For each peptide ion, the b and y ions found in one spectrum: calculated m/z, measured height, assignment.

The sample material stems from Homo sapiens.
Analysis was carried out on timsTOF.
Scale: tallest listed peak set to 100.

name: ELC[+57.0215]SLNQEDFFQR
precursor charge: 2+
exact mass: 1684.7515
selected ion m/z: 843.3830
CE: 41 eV
Peak: 243.134, Intensity: 44 (b2)
Peak: 303.178, Intensity: 36 (y2)
Peak: 403.165, Intensity: 74 (b3)
Peak: 450.246, Intensity: 100 (y3)
Peak: 490.197, Intensity: 51 (b4)
Peak: 597.314, Intensity: 86 (y4)
Peak: 603.281, Intensity: 18 (b5)
Peak: 712.341, Intensity: 87 (y5)
Peak: 717.324, Intensity: 44 (b6)
Peak: 841.384, Intensity: 17 (y6)
Peak: 845.382, Intensity: 60 (b7)
Peak: 969.442, Intensity: 70 (y7)
Peak: 974.425, Intensity: 26 (b8)
Peak: 1083.485, Intensity: 58 (y8)
Peak: 1196.569, Intensity: 43 (y9)
Peak: 1283.601, Intensity: 38 (y10)
Peak: 1383.589, Intensity: 29 (b11)
Peak: 1443.632, Intensity: 44 (y11)

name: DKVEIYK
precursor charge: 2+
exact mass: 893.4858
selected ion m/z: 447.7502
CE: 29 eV
Peak: 310.176, Intensity: 36 (y2)
Peak: 343.198, Intensity: 30 (b3)
Peak: 423.260, Intensity: 54 (y3)
Peak: 472.240, Intensity: 47 (b4)
Peak: 552.303, Intensity: 65 (y4)
Peak: 585.324, Intensity: 77 (b5)
Peak: 651.371, Intensity: 100 (y5)
Peak: 779.466, Intensity: 24 (y6)

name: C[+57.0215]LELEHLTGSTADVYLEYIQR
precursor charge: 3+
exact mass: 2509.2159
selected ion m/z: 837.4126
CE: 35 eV
Peak: 403.165, Intensity: 36 (b3)
Peak: 416.262, Intensity: 12 (y3)
Peak: 542.295, Intensity: 100 (y8++)
Peak: 579.325, Intensity: 77 (y4)
Peak: 708.367, Intensity: 61 (y5)
Peak: 714.327, Intensity: 42 (b13++)
Peak: 763.861, Intensity: 71 (b14++)
Peak: 821.452, Intensity: 41 (y6)
Peak: 895.434, Intensity: 20 (b7)
Peak: 901.935, Intensity: 35 (b16++)
Peak: 933.473, Intensity: 11 (y16++)
Peak: 984.515, Intensity: 27 (y7)
Peak: 996.482, Intensity: 35 (b8)
Peak: 1053.503, Intensity: 26 (b9)
Peak: 1054.537, Intensity: 42 (y18++)
Peak: 1083.583, Intensity: 38 (y8)
Peak: 1427.647, Intensity: 27 (b13)

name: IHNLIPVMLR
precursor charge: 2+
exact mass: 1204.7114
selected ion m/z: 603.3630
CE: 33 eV
Peak: 251.150, Intensity: 70 (b2)
Peak: 365.193, Intensity: 50 (b3)
Peak: 419.243, Intensity: 27 (y3)
Peak: 478.277, Intensity: 27 (b4)
Peak: 591.361, Intensity: 64 (b5)
Peak: 615.365, Intensity: 100 (y5)
Peak: 688.414, Intensity: 4 (b6)
Peak: 728.449, Intensity: 39 (y6)
Peak: 841.533, Intensity: 69 (y7)
Peak: 955.576, Intensity: 91 (y8)
Peak: 1092.635, Intensity: 32 (y9)

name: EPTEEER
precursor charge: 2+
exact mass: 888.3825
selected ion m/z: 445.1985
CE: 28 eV
Peak: 304.162, Intensity: 27 (y2)
Peak: 433.204, Intensity: 40 (y3)
Peak: 562.247, Intensity: 40 (y4)
Peak: 663.294, Intensity: 100 (y5)
Peak: 760.347, Intensity: 41 (y6)

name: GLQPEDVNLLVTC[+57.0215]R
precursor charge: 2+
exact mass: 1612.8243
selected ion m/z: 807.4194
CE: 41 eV
Peak: 299.171, Intensity: 36 (b3)
Peak: 335.150, Intensity: 53 (y2)
Peak: 436.197, Intensity: 62 (y3)
Peak: 535.266, Intensity: 100 (y4)
Peak: 648.350, Intensity: 43 (y5)
Peak: 761.434, Intensity: 40 (y6)
Peak: 875.477, Intensity: 60 (y7)
Peak: 974.545, Intensity: 33 (y8)
Peak: 1089.572, Intensity: 79 (y9)
Peak: 1315.667, Intensity: 19 (y11)